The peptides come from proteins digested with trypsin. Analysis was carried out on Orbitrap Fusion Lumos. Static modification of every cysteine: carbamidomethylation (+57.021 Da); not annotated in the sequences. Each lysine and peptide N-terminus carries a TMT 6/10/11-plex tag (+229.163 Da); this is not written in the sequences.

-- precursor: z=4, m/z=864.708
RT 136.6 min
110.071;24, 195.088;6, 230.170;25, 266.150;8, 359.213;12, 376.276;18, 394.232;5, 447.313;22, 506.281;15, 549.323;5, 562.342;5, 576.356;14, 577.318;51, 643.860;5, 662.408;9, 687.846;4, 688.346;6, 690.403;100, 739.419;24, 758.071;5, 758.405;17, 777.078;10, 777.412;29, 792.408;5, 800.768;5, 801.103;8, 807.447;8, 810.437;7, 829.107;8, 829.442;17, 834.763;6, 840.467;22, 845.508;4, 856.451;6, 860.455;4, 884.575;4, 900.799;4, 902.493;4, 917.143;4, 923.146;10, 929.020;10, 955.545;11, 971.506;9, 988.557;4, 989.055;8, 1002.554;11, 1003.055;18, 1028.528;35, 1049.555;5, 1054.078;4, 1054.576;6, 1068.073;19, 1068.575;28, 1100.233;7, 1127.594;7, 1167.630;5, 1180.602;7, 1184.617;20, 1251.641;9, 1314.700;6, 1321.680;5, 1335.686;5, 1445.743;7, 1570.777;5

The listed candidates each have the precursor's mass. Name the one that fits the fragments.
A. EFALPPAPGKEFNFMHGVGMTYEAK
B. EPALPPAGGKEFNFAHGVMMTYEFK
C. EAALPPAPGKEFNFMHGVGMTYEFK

Answer: A
Per candidate, the matched b and y ions number 21 for A, 2 for B and 2 for C.

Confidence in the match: confident, 99%
Matched peaks: imm H at 110.071; internal HG at 195.088; tag ion at 230.170; internal PPA at 266.150; b1 at 359.213; y1 at 376.276; y2 at 447.313; b2 at 506.281; a3 at 549.323; y3 at 576.356; b3 at 577.318; a4 at 662.408; b4 at 690.403; y4 at 739.419; b16 3+ at 758.071; b17 3+ at 777.078; b19 3+ at 829.107; b19 3+ isotope at 829.442; y5 at 840.467; p-NH3 4+ at 860.455; internal PGKEFN at 902.493; b13 2+ at 929.020; b7 at 955.545; y6 at 971.506; b14 2+ at 1002.554; b14 2+ isotope at 1003.055; y7 at 1028.528; b15 2+ at 1068.073; b15 2+ isotope at 1068.575; y8 at 1127.594; y9 at 1184.617; y10 at 1321.680